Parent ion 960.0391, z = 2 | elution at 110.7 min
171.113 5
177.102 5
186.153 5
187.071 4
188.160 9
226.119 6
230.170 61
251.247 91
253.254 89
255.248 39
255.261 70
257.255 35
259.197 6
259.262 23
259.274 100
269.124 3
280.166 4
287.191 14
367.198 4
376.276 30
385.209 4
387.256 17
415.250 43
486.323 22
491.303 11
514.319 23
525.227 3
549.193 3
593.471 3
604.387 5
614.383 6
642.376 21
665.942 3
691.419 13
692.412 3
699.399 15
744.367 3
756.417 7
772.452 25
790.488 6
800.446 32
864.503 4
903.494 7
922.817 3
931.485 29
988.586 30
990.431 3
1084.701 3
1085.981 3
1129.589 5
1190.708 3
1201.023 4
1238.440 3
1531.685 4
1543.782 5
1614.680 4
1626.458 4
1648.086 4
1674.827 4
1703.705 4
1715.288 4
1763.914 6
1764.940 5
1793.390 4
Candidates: {"[TMT6plex]-GQVQGTMPTVSIDK[TMT6plex]": 0.99}
Elemental formula: C77[13C]8H145N19[15N]2O26S
Theoretical neutral mass: 1918.0599 Da
Precursor error: +1.9 ppm
Explained intensity: 42%
Cleavages seen: 12 of 13
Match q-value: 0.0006
Organism: Mytilus galloprovincialis
Residues the ladder does not order: P8-T9
Fragment assignments:
230.170,whole tag
415.250,b2+
800.446,b6+
376.276,y1+
988.586,y7+
931.485,b7+
772.452,a6+
514.319,b3+
486.323,a3+
642.376,b4+
387.256,a2+
699.399,b5+
287.191,b1+
691.419,y4+
491.303,y2+
903.494,a7+
790.488,y5+
614.383,a4+
259.197,a1+
1129.589,b9+
604.387,y3+
385.209,internal PTVS

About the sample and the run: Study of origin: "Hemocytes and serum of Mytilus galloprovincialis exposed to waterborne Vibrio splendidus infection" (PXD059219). Sample from Mytilus galloprovincialis. The sample: run type: fraction series; material: hemocytes; tmt mix: 5 control and 5 Vibrio splendidus infected pools; fraction: high pH fraction 5. Digestion of the proteins employed trypsin. Spectrometer: LTQ Orbitrap Elite.